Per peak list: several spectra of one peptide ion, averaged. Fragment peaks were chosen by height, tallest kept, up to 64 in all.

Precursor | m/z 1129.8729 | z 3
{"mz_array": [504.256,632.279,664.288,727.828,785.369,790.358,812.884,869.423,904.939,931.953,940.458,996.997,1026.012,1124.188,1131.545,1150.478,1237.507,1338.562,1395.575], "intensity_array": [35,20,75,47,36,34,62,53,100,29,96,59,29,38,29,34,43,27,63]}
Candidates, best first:
- NTTSEVVQHGAC(cam)LGLGLAALGTSDEEIC(cam)EDIK (confidence 90%)
Formula: C140H231N39O54S2; Calculated mass: 3386.5970 Da; Matched intensity: 86%; Bonds covered: 12 of 31
Interpreted peaks:
  504.26 y4
  632.28 b6
  664.29 y5
  727.83 b14++
  790.36 y14++
  812.88 b16++
  869.42 b17++
  904.94 b18++
  940.46 b19++
  997.00 b20++
  1124.19 prec-NH3+++
  1150.48 y9
  1237.51 y10
  1338.56 y11
  1395.58 y12

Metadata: Sampled organism(s): Zea mays. Fragmentation technique: CID.